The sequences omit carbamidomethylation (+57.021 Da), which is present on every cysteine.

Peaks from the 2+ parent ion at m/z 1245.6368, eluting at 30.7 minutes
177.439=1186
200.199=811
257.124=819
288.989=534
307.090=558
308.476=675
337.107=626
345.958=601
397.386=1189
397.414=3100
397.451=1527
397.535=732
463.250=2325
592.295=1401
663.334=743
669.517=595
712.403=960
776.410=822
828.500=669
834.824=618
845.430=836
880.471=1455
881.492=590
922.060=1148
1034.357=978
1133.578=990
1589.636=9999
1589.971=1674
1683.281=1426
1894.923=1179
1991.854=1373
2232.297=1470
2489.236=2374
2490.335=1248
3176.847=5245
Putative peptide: KIQQVDTDKETAQTQLAETNTK
Conf.: strong
Chemical formula: C103H176N30O41; Theoretical neutral mass: 2489.2609 Da; Precursor mass error: -0.8 ppm; Bond coverage: 6 of 21; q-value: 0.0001; Neutral mass: 2489.259 Da
Labelled peaks:
177.439=1186 = ?
200.199=811 = ?
257.124=819 = ?
288.989=534 = ?
307.090=558 = ?
308.476=675 = ?
337.107=626 = ?
345.958=601 = ?
397.386=1189 = ?
397.414=3100 = ?
397.451=1527 = ?
397.535=732 = ?
463.250=2325 = y4
592.295=1401 = y5
663.334=743 = y6
669.517=595 = ?
712.403=960 = b6
776.410=822 = y7
828.500=669 = ?
834.824=618 = ?
845.430=836 = ?
880.471=1455 = ?
881.492=590 = ?
922.060=1148 = ?
1034.357=978 = ?
1133.578=990 = y10
1589.636=9999 = ?
1589.971=1674 = ?
1683.281=1426 = ?
1894.923=1179 = ?
1991.854=1373 = ?
2232.297=1470 = ?
2489.236=2374 = ?
2490.335=1248 = ?
3176.847=5245 = ?

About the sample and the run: Taxonomy: Schistosoma mansoni. Experimental condition: material: esophageal fragment of adult worm; time: adult, 45 days after mouse infection. Cleavage enzyme: trypsin. Spectrometer: Q Exactive HF.